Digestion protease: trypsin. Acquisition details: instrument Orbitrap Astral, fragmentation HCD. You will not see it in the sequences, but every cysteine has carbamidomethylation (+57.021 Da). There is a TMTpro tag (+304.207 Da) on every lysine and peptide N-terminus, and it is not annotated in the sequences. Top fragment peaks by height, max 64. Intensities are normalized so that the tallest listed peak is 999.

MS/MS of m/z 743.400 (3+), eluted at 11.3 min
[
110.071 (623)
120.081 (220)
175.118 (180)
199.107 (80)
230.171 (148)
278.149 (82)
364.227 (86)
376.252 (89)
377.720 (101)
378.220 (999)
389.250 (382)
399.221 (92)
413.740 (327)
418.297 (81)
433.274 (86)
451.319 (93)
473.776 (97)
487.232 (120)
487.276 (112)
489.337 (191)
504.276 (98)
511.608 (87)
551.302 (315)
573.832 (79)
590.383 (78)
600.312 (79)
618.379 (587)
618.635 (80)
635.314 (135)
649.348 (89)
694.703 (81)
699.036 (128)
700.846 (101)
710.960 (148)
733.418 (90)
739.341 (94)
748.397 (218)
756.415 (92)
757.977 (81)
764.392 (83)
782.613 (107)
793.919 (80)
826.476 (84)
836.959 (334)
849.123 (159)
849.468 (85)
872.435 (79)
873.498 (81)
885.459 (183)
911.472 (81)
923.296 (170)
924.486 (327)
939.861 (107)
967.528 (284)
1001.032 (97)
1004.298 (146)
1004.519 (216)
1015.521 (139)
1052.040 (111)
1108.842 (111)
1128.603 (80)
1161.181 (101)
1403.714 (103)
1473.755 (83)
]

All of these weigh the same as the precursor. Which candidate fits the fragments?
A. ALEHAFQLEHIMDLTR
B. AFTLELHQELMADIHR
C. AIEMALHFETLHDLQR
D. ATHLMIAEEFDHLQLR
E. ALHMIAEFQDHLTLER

A, ALEHAFQLEHIMDLTR.

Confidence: almost certain, 99%
Annotation:
110.071	imm(H)
120.081	imm(F)
175.118	y1
376.252	b1
378.220	b4^2
389.250	y3
413.740	b5^2
487.276	b6^2
489.337	b2
504.276	y4
551.302	b7^2
590.383	a3
618.379	b3
635.314	y5
748.397	y6
826.476	b5
885.459	y7
911.472	b13-H2O^2
1473.755	y12